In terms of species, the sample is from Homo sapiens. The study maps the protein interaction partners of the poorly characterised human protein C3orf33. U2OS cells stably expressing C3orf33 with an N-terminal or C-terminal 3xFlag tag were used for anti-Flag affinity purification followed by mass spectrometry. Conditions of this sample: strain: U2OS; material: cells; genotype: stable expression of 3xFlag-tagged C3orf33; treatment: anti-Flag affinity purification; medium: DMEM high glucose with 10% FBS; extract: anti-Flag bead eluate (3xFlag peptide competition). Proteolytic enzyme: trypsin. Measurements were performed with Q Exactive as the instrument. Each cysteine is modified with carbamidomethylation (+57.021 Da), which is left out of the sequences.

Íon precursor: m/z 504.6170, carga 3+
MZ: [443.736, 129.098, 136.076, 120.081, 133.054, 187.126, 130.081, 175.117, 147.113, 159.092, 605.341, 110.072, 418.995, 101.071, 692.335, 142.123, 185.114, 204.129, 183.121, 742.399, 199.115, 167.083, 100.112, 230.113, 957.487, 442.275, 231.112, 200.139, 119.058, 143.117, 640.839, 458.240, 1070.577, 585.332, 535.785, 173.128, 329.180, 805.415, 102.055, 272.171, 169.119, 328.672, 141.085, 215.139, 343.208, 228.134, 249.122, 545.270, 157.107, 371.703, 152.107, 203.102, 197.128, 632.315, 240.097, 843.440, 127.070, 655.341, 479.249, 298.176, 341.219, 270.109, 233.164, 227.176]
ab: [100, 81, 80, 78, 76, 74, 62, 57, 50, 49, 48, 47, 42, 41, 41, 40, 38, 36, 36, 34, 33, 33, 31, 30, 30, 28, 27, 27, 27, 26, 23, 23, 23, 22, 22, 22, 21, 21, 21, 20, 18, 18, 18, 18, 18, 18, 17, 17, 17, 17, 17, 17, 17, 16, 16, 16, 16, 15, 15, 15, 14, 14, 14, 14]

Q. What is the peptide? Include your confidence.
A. LTQVLNTHYVAPR (99%)

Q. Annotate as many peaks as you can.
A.
136.076,Y immonium
175.117,y(1)
605.341,y(5)
110.072,H immonium
101.071,Q immonium
742.399,y(6)
957.487,y(8)
442.275,y(4)
640.839,y(11)-NH3²⁺
535.785,b(9)²⁺
329.180,TQV internal
272.171,y(2)
215.139,b(2)
343.208,y(3)
157.107,y(1)-H2O
371.703,y(6)²⁺
197.128,b(2)-H2O
843.440,y(7)
479.249,y(8)²⁺
341.219,QVL internal

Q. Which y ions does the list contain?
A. y1, y2, y3, y4, y5, y6, y7 and y8.